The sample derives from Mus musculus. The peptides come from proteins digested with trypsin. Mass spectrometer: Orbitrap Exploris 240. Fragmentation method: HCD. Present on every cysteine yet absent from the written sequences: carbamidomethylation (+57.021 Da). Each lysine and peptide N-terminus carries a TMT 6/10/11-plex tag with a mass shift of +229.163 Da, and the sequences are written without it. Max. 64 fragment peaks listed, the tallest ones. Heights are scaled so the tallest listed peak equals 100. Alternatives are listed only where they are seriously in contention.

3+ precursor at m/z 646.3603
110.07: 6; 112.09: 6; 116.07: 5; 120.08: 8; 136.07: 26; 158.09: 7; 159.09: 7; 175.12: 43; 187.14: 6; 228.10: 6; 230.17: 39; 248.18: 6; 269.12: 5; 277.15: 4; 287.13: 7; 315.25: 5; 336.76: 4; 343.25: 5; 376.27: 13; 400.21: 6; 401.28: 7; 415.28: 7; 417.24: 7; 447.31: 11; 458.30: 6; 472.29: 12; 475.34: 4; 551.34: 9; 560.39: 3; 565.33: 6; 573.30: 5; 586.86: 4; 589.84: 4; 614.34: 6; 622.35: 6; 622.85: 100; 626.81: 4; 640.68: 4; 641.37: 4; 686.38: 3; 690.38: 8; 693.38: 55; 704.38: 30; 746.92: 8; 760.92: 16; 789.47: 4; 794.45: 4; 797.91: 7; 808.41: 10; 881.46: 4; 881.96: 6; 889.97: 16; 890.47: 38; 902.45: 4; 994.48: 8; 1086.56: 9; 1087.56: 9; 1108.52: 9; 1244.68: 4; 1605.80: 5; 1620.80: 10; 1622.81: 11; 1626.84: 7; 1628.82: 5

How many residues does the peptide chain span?
The peptide has 11 residues.

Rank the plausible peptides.
LKENWDYLLER
Reliability: 99%

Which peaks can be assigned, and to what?
R-NH3 immonium	112.09
Y immonium	136.07
y1-NH3	158.09
W immonium	159.09
y1	175.12
whole tag	230.17
int YL	277.15
y2-NH3	287.13
a1	315.25
b1	343.25
y3-NH3	400.21
b3^2	415.28
y3	417.24
b4^2	472.29
b5^2	565.33
b6-NH3^2	614.34
b6^2	622.85
parent-NH3^3	640.68
y5	693.38
b7^2	704.38
b8^2	760.92
y10^2	797.91
y6	808.41
y7	994.48
y8	1108.52
b6	1244.68

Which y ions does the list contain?
y1, y3, y5, y6, y7, y8 and y10.

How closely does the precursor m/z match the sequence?
Calculated m/z 646.3681 implies an error of -12.0 ppm.